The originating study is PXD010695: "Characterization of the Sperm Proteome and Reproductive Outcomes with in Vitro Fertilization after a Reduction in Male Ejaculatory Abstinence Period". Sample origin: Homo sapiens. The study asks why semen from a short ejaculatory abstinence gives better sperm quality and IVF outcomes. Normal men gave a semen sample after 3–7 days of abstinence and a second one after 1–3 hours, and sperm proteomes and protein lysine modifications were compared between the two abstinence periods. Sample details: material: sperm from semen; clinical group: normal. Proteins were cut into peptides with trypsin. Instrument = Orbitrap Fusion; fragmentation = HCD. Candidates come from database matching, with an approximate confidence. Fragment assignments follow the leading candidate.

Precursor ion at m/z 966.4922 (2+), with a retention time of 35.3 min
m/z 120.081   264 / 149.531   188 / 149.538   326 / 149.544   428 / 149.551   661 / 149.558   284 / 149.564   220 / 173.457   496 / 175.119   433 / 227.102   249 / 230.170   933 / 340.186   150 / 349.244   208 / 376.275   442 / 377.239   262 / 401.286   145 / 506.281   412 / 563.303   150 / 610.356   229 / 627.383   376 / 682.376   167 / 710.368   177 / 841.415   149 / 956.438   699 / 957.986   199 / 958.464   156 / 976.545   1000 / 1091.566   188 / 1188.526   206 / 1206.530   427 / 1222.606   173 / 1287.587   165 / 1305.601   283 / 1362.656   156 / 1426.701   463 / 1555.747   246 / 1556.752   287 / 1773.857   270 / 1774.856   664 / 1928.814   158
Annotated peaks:
mz,ion
175.119,y1
401.286,y3
627.383,y5
976.545,y8
1091.566,y9
1222.606,y10
1426.701,y12
1555.747,y13
377.239,b1
506.281,b2
563.303,b3
710.368,b4
841.415,b5
956.438,b6
1206.530,b8
1305.601,b9
610.356,y5-NH3
1188.526,b8-H2O
1287.587,b9-H2O
349.244,a1
682.376,a4
957.986,precursor-NH3 2+
227.102,PE internal
340.186,PEI internal
120.081,immonium F
230.170,whole tag
1556.752,y13 isotope
First choice: (tmt)-FEGFMDYSVPEILR (firm)
Mass error: -0.2 ppm | Intensity explained: 66% | Cleavages seen: 10 of 13 | Protein's organism: Homo sapiens | Neutral mass: 1930.970 Da | Order not fixed by the main ion series: Y7-S8, P10-E11